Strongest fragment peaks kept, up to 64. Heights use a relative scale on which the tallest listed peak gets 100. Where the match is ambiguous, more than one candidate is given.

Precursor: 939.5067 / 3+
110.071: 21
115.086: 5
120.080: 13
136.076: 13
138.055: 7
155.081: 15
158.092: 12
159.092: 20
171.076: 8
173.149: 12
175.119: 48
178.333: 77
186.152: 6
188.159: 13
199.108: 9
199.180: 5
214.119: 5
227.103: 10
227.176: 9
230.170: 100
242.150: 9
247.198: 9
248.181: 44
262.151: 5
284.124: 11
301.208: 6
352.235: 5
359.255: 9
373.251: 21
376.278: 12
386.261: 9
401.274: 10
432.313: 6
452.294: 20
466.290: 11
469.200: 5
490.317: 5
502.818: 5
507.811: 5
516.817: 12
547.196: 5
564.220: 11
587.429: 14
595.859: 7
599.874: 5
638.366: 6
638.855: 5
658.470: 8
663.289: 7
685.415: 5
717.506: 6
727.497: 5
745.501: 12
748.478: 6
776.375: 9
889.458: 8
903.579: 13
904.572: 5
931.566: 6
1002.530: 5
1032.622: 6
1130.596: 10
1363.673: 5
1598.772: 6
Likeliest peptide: [+229.1629]-K[+229.1629]ASWTWGPEGQGAILLVNC[+57.0215]DR - very high, 99%
Modified residues: a TMT 6/10/11-plex tag on the N-terminus, a TMT 6/10/11-plex tag on K1 and carbamidomethylation on C19
Elemental formula: C120[13C]8H200N32[15N]2O35S
Explained intensity: 48%
Backbone bonds with an ion: 14 of 20
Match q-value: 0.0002
Organism: Homo sapiens
Order taken from the database: P8-Q11, G12-A13, N18-D20
Assignments:
y1 175.119
y4 564.220
y5 663.289
y6 776.375
y7 889.458
y8 1002.530
y10 1130.596
y15 1598.772
b1 587.429
b2 658.470
b3 745.501
b3++ 373.251
b4 931.566
b4++ 466.290
b5 1032.622
b5++ 516.817
b7++ 638.366
y1-NH3 158.092
y4-NH3 547.196
b3-H2O 727.497
b5-H2O++ 507.811
a3 717.506
a4 903.579
int(GAI) 242.150
int(GPE) 284.124
imm. W 159.092
whole tag 230.170

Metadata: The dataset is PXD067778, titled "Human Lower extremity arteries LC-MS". The sample comes from Homo sapiens. The sample: material: lower extremity artery. Proteins were cut into peptides with trypsin. Peptides were fragmented with HCD and the spectra were recorded on TripleTOF 5600.